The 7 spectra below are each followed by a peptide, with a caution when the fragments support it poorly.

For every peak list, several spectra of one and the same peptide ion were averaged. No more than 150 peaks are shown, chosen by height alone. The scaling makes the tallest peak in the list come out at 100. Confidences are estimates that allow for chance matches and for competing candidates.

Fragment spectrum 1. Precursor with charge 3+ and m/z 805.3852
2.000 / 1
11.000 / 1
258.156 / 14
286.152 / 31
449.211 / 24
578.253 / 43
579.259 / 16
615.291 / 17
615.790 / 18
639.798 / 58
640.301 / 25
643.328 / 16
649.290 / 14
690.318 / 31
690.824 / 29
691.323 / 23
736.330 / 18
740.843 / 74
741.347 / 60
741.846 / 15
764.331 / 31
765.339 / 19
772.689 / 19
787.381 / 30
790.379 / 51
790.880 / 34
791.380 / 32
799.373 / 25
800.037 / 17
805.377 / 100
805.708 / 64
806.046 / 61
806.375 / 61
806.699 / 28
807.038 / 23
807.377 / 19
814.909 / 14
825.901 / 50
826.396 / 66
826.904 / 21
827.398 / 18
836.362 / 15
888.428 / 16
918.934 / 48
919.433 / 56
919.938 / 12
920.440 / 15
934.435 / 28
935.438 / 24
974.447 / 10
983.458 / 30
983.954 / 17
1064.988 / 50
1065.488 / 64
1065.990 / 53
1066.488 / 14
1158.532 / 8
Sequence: VWYEWAVTTPTPSPIHN(deam)SN(deam)GR
Probability correct: 0.99
Elemental formula: C110H156N28O34
Fragment matches: a(2) (258.156) | b(2) (286.152) | b(3) (449.211) | b(4) (578.253) | b(4) 13C (579.259) | y(12)(2+) (639.798) | y(12)(2+) 13C (640.301) | y(13)(2+) (690.318) | y(13)(2+) 13C (690.824) | y(13)(2+) 13C2 (691.323) | a(5) (736.330) | y(14)(2+) (740.843) | y(14)(2+) 13C (741.347) | y(14)(2+) 13C2 (741.846) | b(5) (764.331) | b(5) 13C (765.339) | y(15)(2+) (790.379) | y(15)(2+) 13C (790.880) | y(15)(2+) 13C2 (791.380) | y(7) (799.373) | precursor(3+) (805.377) | precursor(3+) 13C (805.708) | precursor(3+) 13C2 (806.046) | precursor(3+) 13C3 (806.375) | y(16)(2+) (825.901) | y(16)(2+) 13C (826.396) | y(16)(2+) 13C2 (826.904) | y(16)(2+) 13C3 (827.398) | y(17)(2+) (918.934) | y(17)(2+) 13C (919.433) | y(17)(2+) 13C2 (919.938) | y(17)(2+) 13C3 (920.440) | b(7) (934.435) | b(7) 13C (935.438) | y(18)-18(2+) (974.447) | y(9) (983.458) | y(19)(2+) (1064.988) | y(19)(2+) 13C (1065.488) | y(19)(2+) 13C2 (1065.990) | y(19)(2+) 13C3 (1066.488)

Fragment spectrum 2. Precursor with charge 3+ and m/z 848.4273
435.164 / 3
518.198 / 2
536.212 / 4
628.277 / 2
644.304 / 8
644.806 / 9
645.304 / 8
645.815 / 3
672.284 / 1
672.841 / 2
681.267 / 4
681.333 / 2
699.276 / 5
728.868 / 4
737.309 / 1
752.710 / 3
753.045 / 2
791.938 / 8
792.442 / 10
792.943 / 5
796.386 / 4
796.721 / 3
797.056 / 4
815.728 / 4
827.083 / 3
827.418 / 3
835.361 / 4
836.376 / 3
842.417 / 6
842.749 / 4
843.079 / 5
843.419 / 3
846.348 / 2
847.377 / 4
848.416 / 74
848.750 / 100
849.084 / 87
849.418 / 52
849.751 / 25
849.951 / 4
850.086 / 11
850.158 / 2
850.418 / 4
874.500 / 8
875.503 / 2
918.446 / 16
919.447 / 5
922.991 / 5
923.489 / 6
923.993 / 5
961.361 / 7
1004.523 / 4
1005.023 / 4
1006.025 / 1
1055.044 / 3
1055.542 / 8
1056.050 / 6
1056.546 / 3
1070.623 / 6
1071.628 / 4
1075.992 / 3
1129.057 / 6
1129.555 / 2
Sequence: VGMM(ox)TYFDPETGKPVPVTVVGFR
Probability correct: 0.55
Not ruled out: VGM(ox)MTYFDPETGKPVPVTVVGFR (0.30)
Fragment matches, assuming the first: b(4) (435.164) | b(5)-18 (518.198) | b(5) (536.212) | b(6)-18 (681.267) | b(6) (699.276) | b(13)(2+) (737.309) | y(20)(3+) (752.710) | y(20)(3+) 13C (753.045) | y(15)(2+) (791.938) | y(15)(2+) 13C (792.442) | y(15)(2+) 13C2 (792.943) | y(21)(3+) (796.386) | y(21)(3+) 13C (796.721) | y(21)(3+) 13C2 (797.056) | precursor-64(3+) (827.083) | precursor-64(3+) 13C (827.418) | b(15)(2+) (835.361) | precursor-18(3+) (842.417) | precursor-18(3+) 13C (842.749) | precursor-18(3+) 13C2 (843.079) | precursor-18(3+) 13C3 (843.419) | b(7) (846.348) | precursor(3+) (848.416) | precursor(3+) 13C (848.750) | precursor(3+) 13C2 (849.084) | precursor(3+) 13C3 (849.418) | y(8) (874.500) | y(8) 13C (875.503) | y(17)(2+) (922.991) | y(17)(2+) 13C (923.489) | y(17)(2+) 13C2 (923.993) | b(8) (961.361) | y(18)(2+) (1004.523) | y(18)(2+) 13C (1005.023) | y(19)(2+) (1055.044) | y(19)(2+) 13C (1055.542) | y(19)(2+) 13C2 (1056.050) | y(19)(2+) 13C3 (1056.546) | y(10) (1070.623) | y(10) 13C (1071.628)

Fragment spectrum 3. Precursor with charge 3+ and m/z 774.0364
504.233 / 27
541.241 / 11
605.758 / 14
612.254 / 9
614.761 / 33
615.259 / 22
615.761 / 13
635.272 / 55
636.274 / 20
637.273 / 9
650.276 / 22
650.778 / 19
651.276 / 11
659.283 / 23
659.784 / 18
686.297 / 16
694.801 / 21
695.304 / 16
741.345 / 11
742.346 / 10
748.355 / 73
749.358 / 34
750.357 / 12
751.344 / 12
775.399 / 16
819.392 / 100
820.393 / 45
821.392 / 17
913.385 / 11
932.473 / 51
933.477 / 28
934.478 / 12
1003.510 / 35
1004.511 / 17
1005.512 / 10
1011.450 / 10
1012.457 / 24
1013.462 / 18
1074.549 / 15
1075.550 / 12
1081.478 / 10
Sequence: WLTPNEDGVSM(ox)AALALMNQDK
Probability correct: 0.98
Elemental formula: C99H158N26O34S2
Fragment matches: y(4) (504.233) | int. PNEDGV (612.254) | y(5) (635.272) | y(5) 13C (636.274) | y(5) 13C2 (637.273) | b(6) (741.345) | b(6) 13C (742.346) | y(6) (748.355) | y(6) 13C (749.358) | y(6) 13C2 (750.357) | y(7) (819.392) | y(7) 13C (820.393) | y(7) 13C2 (821.392) | b(8) (913.385) | y(8) (932.473) | y(8) 13C (933.477) | y(8) 13C2 (934.478) | y(9) (1003.510) | y(9) 13C (1004.511) | y(9) 13C2 (1005.512) | b(9) (1012.457) | b(9) 13C (1013.462) | y(10) (1074.549) | y(10) 13C (1075.550) | b(10)-18 (1081.478)

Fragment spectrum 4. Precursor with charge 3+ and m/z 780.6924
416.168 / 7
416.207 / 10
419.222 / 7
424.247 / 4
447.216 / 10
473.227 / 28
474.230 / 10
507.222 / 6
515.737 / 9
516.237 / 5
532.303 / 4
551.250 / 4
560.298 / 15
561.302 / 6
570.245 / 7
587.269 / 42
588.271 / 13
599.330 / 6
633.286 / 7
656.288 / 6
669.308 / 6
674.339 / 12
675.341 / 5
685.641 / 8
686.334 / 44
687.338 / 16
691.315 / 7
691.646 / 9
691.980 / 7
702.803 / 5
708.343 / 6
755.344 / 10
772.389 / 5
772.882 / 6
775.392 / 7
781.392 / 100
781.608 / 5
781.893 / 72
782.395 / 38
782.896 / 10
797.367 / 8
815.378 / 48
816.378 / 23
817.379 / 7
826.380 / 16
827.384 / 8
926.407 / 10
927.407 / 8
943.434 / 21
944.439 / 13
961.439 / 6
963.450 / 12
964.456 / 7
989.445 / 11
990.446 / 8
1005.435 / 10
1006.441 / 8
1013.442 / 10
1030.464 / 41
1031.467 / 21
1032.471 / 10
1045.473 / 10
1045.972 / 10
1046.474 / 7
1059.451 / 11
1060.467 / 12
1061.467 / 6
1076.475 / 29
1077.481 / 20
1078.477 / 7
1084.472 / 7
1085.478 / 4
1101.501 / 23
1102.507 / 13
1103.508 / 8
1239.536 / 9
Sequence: YSPVLNTDDAYASQEVNGPDGK
Probability correct: 0.99
Elemental formula: C100H150N26O39
Fragment matches: int. ASQE (416.168) | y(4) (416.207) | a(4) (419.222) | int. PVLN (424.247) | b(4) (447.216) | y(5) (473.227) | y(5) 13C (474.230) | y(10)-17(2+) (507.222) | y(10)(2+) (515.737) | y(10)(2+) 13C (516.237) | a(5) (532.303) | y(11)(2+) (551.250) | b(5) (560.298) | b(5) 13C (561.302) | y(6)-17 (570.245) | y(6) (587.269) | y(6) 13C (588.271) | y(7)-17 (669.308) | b(6) (674.339) | b(6) 13C (675.341) | y(7) (686.334) | y(7) 13C (687.338) | b(7) (775.392) | y(8)-18 (797.367) | y(8) (815.378) | y(8) 13C (816.378) | y(8) 13C2 (817.379) | y(9)-17 (926.407) | y(9)-17 13C (927.407) | y(9) (943.434) | y(9) 13C (944.439) | b(9) (1005.435) | b(9) 13C (1006.441) | y(10)-17 (1013.442) | y(10) (1030.464) | y(10) 13C (1031.467) | y(10) 13C2 (1032.471) | y(20)(2+) (1045.473) | y(20)(2+) 13C (1045.972) | y(20)(2+) 13C2 (1046.474) | b(10)-17 (1059.451) | b(10)-17 13C (1060.467) | b(10)-17 13C2 (1061.467) | b(10) (1076.475) | b(10) 13C (1077.481) | b(10) 13C2 (1078.477) | y(11)-17 (1084.472) | y(11)-17 13C (1085.478) | y(11) (1101.501) | y(11) 13C (1102.507) | y(11) 13C2 (1103.508) | b(11) (1239.536)

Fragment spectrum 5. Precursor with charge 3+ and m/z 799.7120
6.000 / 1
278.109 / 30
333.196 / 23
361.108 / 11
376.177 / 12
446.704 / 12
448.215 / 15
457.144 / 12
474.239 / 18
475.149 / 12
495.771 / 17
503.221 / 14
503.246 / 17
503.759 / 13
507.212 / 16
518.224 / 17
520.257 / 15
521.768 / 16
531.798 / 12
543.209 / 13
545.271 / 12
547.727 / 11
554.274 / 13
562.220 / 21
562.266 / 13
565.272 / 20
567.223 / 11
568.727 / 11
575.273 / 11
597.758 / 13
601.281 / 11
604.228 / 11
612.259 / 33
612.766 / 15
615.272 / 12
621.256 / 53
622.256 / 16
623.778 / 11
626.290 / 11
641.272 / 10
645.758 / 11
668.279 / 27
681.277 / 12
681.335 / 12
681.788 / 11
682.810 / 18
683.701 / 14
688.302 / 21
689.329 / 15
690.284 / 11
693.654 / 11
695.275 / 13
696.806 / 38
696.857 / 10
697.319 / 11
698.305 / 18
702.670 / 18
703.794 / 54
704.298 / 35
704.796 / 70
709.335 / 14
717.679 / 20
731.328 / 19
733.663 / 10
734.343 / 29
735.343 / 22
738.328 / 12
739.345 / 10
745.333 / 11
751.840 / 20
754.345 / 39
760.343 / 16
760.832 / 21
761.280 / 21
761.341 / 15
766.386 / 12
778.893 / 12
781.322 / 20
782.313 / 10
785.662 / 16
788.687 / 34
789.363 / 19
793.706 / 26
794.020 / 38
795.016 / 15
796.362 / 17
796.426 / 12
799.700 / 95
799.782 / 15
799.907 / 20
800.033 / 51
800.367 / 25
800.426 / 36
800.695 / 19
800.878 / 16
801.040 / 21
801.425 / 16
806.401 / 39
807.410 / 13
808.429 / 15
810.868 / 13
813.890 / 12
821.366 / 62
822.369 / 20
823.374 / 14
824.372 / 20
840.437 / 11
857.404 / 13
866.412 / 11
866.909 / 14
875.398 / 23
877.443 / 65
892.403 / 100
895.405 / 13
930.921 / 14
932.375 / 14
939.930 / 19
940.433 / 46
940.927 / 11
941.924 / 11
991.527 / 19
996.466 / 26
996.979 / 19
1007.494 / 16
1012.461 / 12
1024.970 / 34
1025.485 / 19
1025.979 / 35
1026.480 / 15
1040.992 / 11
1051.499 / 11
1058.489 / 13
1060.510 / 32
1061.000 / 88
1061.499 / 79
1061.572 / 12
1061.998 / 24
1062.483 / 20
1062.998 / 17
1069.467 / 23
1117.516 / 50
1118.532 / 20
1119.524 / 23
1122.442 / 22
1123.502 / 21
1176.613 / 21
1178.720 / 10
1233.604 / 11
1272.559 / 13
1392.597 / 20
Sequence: YNAGLMFTHEDLIASLNMNN(deam)K
Probability correct: 0.60
Not ruled out: YNAGLMFTHEDLIASLNMN(deam)NK (0.40)
Fragment matches, assuming the first: b(2) (278.109) | int. MNN(deam) (361.108) | y(3) (376.177) | y(8)(2+) (446.704) | int. NMNN(deam) (475.149) | y(9)(2+) (503.246) | y(4) (507.212) | b(9)(2+) (518.224) | y(5)-17 (604.228) | y(5) (621.256) | y(5) 13C (622.256) | b(12)-17(2+) (688.302) | b(12)(2+) (696.806) | b(12)(2+) 13C (697.319) | y(6) (734.343) | y(6) 13C (735.343) | precursor-18(3+) (793.706) | precursor-17(3+) (794.020) | precursor(3+) (799.700) | precursor(3+) 13C (800.033) | precursor(3+) 13C2 (800.367) | precursor(3+) 13C3 (800.695) | y(7) (821.366) | y(7) 13C (822.369) | y(7) 13C2 (823.374) | y(8)-17 (875.398) | y(8) (892.403) | y(16)-18(2+) (930.921) | y(16)(2+) (939.930) | y(17)(2+) (996.466) | y(17)(2+) 13C (996.979) | y(18)(2+) (1024.970) | y(18)(2+) 13C (1025.485) | y(18)(2+) 13C2 (1025.979) | y(18)(2+) 13C3 (1026.480) | y(19)-18(2+) (1051.499) | y(19)(2+) (1060.510) | y(20)(2+) (1117.516) | y(11) (1233.604) | b(12) (1392.597)

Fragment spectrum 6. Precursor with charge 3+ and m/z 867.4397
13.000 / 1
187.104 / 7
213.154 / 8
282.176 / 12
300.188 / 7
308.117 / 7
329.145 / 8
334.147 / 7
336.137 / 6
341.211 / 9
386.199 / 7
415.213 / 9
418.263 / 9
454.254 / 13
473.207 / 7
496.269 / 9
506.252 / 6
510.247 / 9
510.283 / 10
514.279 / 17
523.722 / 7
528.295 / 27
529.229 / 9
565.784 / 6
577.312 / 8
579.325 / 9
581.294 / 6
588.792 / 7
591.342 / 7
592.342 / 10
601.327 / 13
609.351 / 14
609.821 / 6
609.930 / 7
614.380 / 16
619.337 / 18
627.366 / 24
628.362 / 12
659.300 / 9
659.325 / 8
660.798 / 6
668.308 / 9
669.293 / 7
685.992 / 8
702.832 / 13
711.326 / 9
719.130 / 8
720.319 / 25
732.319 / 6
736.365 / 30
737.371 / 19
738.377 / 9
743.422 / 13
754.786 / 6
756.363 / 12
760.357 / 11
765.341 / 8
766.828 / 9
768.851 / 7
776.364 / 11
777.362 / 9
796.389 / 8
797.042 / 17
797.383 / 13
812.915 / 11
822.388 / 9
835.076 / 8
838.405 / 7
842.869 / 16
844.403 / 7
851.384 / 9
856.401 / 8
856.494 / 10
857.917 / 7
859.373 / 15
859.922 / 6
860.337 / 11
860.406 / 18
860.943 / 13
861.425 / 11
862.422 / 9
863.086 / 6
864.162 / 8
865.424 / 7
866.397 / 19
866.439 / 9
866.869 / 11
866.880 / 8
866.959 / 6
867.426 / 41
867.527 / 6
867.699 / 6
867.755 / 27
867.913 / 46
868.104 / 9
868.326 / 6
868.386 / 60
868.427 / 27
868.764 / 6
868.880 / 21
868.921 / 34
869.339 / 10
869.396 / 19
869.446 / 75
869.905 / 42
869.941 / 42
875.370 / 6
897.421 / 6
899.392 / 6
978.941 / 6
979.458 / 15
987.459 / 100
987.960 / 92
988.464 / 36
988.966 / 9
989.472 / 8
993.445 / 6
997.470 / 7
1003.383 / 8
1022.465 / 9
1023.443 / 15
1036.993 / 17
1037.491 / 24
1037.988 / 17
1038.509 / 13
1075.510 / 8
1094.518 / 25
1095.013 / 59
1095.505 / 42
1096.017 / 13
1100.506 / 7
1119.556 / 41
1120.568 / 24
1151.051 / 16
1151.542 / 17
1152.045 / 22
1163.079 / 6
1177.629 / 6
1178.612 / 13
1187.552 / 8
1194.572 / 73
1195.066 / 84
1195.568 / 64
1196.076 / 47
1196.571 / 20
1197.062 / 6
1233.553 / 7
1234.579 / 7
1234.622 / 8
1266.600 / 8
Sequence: VISIDVPQVWNHHEWIHSFEK
Probability correct: 0.90
Elemental formula: C122H174N32O32
Fragment matches: b(2) (213.154) | b(3)-18 (282.176) | b(3) (300.188) | int. SIDV (415.213) | y(4) (510.247) | b(5)-18 (510.283) | b(5) (528.295) | b(6)-18 (609.351) | b(6) (627.366) | b(6) 13C (628.362) | y(11)(2+) (732.319) | precursor-18(3+) (861.425) | precursor(3+) (867.426) | precursor(3+) 13C (867.755) | precursor(3+) 13C2 (868.104) | y(15)-17(2+) (978.941) | y(15)(2+) (987.459) | y(15)(2+) 13C (987.960) | y(15)(2+) 13C2 (988.464) | y(15)(2+) 13C3 (988.966) | y(16)(2+) (1036.993) | b(17)-17(2+) (1037.491) | b(17)-17(2+) 13C (1037.988) | y(8) (1075.510) | y(17)(2+) (1094.518) | y(17)(2+) 13C (1095.013) | y(17)(2+) 13C2 (1095.505) | y(17)(2+) 13C3 (1096.017) | y(18)(2+) (1151.051) | y(18)(2+) 13C (1151.542) | y(18)(2+) 13C2 (1152.045) | b(19)(2+) (1163.079) | y(19)(2+) (1194.572) | y(19)(2+) 13C (1195.066) | y(19)(2+) 13C2 (1195.568) | y(19)(2+) 13C3 (1196.076) | b(11)-17 (1234.622)

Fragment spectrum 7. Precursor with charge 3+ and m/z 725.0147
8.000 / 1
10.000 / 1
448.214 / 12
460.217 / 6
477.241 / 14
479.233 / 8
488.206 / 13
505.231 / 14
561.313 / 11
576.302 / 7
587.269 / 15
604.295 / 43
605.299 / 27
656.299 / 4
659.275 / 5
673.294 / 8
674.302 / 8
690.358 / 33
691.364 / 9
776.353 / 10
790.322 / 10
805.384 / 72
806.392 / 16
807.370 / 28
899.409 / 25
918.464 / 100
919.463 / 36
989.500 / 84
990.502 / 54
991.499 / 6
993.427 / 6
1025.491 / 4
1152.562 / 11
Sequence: VNYAGVSTN(deam)NYALDEVSEVK
Probability correct: 0.50
Not ruled out: VNYAGVSTNN(deam)YALDEVSEVK (0.35)
Fragment matches, assuming the first: b(4) (448.214) | a(5) (477.241) | b(5)-17 (488.206) | b(5) (505.231) | y(5) (561.313) | a(6) (576.302) | b(6)-17 (587.269) | b(6) (604.295) | b(6) 13C (605.299) | b(7)-17 (674.302) | y(6) (690.358) | y(6) 13C (691.364) | y(14)-18(2+) (776.353) | y(7) (805.384) | y(7) 13C (806.392) | y(8) (918.464) | y(8) 13C (919.463) | y(9) (989.500) | y(9) 13C (990.502) | y(9) 13C2 (991.499) | y(10) (1152.562)

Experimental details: Sample organism: Zea mays. Fragmentation used: CID.